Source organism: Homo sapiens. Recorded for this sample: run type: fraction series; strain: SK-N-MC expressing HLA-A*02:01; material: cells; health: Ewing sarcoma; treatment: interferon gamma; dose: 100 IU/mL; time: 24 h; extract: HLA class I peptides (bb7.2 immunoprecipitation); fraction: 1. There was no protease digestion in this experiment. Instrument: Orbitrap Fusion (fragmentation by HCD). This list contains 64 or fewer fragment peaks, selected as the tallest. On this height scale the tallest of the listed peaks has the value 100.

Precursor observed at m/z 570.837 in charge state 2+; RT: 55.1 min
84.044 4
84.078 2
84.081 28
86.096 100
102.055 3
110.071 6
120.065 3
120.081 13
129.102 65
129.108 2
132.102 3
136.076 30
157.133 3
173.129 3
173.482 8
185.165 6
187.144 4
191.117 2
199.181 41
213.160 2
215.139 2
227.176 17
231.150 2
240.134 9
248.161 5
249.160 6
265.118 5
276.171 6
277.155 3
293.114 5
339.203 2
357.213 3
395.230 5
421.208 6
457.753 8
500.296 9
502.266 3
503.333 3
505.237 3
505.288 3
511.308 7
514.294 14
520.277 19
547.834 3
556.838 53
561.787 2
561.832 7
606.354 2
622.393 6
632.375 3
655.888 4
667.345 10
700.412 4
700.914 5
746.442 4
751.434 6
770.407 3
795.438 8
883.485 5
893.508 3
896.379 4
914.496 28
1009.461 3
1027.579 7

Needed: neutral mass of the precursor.
The m/z less the proton mass (1.00728), all multiplied by 2, is 1139.659 Da.

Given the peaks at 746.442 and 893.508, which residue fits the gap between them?
With a residue mass of 147.068, phenylalanine (F) matches the gap of 147.066.

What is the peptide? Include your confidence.
LLYEKVFKT (confidence 0.99)

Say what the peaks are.
84.044	E-H2O immonium
84.081	K-NH3 immonium
86.096	L/I immonium
102.055	y1-H2O
120.065	y1
120.081	F immonium
136.076	Y immonium
199.181	a2
227.176	b2
248.161	y2
249.160	int(LY-CO)
265.118	int(YE-CO)
276.171	int(FK)
277.155	int(LY)
293.114	int(YE)
339.203	int(EKV-H2O)
357.213	int(EKV)
395.230	y3
421.208	int(YEK)
457.753	y7²⁺
503.333	int(KVFK)
505.288	y8-H2O²⁺
511.308	b8²⁺
514.294	y8²⁺
520.277	int(YEKV)
561.832	prec-H2O²⁺
622.393	y5
746.442	b6
751.434	y6
893.508	b7
914.496	y7
1027.579	y8

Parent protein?
OTU domain-containing protein 4 (OTUD4, Q01804), residues 171 to 179.

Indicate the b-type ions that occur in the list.
b2, b6, b7 and b8.

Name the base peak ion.
Ion: L/I immonium. m/z: 86.096. Corresponds to the immonium ion of leucine or isoleucine.

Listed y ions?
y1, y2, y3, y5, y6, y7 and y8.